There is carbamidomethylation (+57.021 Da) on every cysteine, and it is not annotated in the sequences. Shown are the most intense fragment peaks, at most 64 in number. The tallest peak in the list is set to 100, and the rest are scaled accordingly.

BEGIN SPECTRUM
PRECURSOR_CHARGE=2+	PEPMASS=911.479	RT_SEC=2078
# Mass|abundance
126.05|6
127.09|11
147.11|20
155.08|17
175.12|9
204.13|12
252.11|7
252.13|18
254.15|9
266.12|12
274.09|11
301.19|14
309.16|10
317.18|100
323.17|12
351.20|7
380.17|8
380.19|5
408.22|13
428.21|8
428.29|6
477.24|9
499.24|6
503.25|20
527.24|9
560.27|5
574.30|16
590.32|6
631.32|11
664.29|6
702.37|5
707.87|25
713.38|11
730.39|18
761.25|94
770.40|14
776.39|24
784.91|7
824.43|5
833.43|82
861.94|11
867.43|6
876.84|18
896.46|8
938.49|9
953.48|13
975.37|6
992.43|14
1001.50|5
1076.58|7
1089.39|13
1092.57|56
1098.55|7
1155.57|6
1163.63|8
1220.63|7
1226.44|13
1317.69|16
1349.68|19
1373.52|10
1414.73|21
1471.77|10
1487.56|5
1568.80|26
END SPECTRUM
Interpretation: VGPPGPPGAPGPAGPLGEP(ox)GK
Match confidence: 0.75
Not ruled out: something unlisted [0.25]
Precursor neutral mass: 1820.943 Da
Peaks accounted for: 127.09 = GP-CO internal, 147.11 = y1, 155.08 = GP internal, 204.13 = y2, 252.13 = GPP internal, 254.15 = b3, 309.16 = GPPG internal, 317.18 = y3, 323.17 = PPGA internal, 351.20 = b4, 380.19 = PGAPG internal, 408.22 = b5, 428.21 = y4-H2O, 503.25 = y5, 707.87 = y16(2+), 713.38 = y7, 730.39 = b9, 770.40 = y8, 776.39 = y18-NH3(2+), 784.91 = y18(2+), 833.43 = y19(2+), 861.94 = y20(2+), 938.49 = y10, 1092.57 = y12, 1220.63 = y14, 1317.69 = y15, 1414.73 = y16, 1471.77 = y17, 1568.80 = y18

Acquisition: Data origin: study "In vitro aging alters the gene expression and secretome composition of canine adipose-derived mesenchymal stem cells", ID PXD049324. Species sampled: Canis lupus familiaris. Conditions of this sample: strain: adipose-derived mesenchymal stem cells; material: secretome (conditioned culture medium); health: healthy donor; medium: serum-free DMEM low glucose, 48 h; extract: TCA/deoxycholate protein precipitation, trypsin digest. Protease for the digest: trypsin. What were the spectra measured on? Q Exactive Plus.